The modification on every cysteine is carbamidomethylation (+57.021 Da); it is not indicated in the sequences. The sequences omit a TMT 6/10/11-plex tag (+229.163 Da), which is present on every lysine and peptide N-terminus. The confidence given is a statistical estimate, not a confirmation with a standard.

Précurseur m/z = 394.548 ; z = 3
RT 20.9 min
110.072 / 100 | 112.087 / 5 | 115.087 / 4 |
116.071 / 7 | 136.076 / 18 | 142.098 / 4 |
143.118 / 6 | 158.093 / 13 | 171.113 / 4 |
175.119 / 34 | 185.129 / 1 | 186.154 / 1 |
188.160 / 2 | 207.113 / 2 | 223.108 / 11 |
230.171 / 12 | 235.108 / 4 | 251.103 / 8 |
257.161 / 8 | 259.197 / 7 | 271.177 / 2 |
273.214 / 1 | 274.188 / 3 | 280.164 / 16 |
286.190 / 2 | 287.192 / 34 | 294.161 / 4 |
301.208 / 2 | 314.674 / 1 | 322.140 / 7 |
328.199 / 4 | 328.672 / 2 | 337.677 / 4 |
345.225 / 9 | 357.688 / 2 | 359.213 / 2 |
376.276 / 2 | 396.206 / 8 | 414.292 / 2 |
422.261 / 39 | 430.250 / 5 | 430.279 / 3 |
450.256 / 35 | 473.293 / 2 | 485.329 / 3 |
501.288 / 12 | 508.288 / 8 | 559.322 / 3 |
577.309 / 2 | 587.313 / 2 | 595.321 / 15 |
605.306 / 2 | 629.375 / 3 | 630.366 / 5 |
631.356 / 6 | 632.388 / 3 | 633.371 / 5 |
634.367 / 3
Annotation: {"110.07": "immonium H", "112.09": "immonium R-NH3", "136.08": "immonium Y", "143.12": "int. AV-CO", "158.09": "y1-NH3", "171.11": "int. AV", "175.12": "y1", "207.11": "int. YA-CO", "223.11": "int. SY-CO", "230.17": "intact tag", "235.11": "int. YA", "251.10": "int. SY", "257.16": "y2-NH3", "259.20": "a1", "274.19": "y2", "287.19": "b1", "294.16": "b3++", "322.14": "int. SYA", "328.20": "y3-NH3", "328.67": "b4-H2O++", "337.68": "b4++", "345.23": "y3", "357.69": "y6-H2O++", "422.26": "a2", "450.26": "b2", "508.29": "y4", "559.32": "a3", "577.31": "y5-H2O", "587.31": "b3", "595.32": "y5"}
Potential peptides:
  GYHSYAVR - 0.99
Modifications: only the fixed ones; Elemental formula: C51[13C]4H81N14[15N]O14; Intensity explained: 79%; Bonds covered: 7 of 7; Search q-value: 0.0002; From protein: Junctophilin-2 (Jph2, Q9ET78); Protein positions: 558-565; Protein's organism: Mus musculus; Measured neutral mass: 1180.622 Da; Stretches of unproven order: none

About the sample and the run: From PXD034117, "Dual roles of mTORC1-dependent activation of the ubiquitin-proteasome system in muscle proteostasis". The material is from Mus musculus. Experimental condition: material: skeletal muscle. Proteolysis was carried out with trypsin. Spectra from Q Exactive HF.